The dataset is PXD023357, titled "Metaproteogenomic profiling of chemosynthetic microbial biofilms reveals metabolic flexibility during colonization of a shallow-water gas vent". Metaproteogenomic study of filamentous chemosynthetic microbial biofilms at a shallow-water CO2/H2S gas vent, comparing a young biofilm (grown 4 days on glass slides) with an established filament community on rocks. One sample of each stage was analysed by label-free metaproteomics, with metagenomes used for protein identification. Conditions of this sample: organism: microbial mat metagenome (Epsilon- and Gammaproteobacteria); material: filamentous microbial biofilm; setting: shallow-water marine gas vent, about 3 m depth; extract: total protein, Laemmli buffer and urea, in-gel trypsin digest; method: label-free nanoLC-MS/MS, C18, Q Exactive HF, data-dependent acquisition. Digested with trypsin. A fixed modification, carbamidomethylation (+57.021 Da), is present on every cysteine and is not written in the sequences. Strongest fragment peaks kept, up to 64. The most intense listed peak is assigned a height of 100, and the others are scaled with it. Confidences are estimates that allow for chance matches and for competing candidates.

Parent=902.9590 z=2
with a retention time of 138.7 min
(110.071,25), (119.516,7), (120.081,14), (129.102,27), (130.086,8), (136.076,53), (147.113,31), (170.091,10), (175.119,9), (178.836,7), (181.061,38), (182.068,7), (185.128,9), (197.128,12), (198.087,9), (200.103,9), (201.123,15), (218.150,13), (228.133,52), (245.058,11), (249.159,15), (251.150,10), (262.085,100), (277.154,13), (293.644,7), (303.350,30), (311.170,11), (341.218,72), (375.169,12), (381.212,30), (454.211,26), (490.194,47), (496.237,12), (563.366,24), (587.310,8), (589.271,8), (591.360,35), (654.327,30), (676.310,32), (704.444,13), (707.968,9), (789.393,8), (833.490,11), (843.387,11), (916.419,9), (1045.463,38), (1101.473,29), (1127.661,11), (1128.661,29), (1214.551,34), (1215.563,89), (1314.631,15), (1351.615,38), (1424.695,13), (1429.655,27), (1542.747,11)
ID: LNLLHLEEFAEDYAK (99%)
Chemical formula: C83H125N19O26 | Calculated mass: 1803.9043 Da | Mass error: -0.5 ppm | Share of listed intensity explained: 48% | Cleavages seen: 11 of 14
Fragment ions: 147.113 y1, 218.150 y2, 381.212 y3, 496.237 y4, 843.387 y7, 1101.473 y9, 1214.551 y10, 1351.615 y11, 676.310 y11++, 789.393 y13++, 228.133 b2, 341.218 b3, 591.360 b5, 704.444 b6, 833.490 b7, 1424.695 b12, 129.102 y1-H2O, 130.086 y1-NH3, 201.123 y2-NH3, 563.366 a5, 251.150 int. LH, 110.071 immonium H, 120.081 immonium F, 136.076 immonium Y